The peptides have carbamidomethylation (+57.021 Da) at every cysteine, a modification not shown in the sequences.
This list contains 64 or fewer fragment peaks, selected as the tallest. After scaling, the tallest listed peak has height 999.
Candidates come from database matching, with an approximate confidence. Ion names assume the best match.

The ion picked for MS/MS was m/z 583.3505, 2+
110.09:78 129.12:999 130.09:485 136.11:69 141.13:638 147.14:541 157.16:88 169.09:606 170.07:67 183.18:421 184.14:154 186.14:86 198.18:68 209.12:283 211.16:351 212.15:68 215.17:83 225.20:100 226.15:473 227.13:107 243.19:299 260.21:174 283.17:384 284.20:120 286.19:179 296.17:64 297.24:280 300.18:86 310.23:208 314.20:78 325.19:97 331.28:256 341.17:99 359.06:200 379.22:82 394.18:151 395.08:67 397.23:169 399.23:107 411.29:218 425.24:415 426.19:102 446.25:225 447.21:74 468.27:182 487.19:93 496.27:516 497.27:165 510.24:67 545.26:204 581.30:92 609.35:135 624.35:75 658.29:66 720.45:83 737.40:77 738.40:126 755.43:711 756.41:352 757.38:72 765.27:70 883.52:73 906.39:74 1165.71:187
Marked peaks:
147.14  y1
260.21  y2
331.28  y3
446.25  y4
545.26  y5
658.29  y6
755.43  y7
883.52  y8
169.09  b2
283.17  b3
411.29  b4
720.45  b7
906.39  b9
510.24  b10^2
129.12  y1-H2O
243.19  y2-NH3
314.20  y3-NH3
737.40  y7-H2O
738.40  y7-NH3
394.18  b4-NH3
141.13  a2
447.21  y4 13C
756.41  y7 13C
Proposed sequence: PANKPIVDAIK
Chance of being right: 0.99
PTMs: none
Precursor mass error: -0.2 ppm

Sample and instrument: Biological source: Escherichia coli. Sample details: material: cells. Proteolysis: trypsin. Instrument for these spectra: Orbitrap Fusion Lumos. MS2 resolution: low (0.5 m/z tolerance).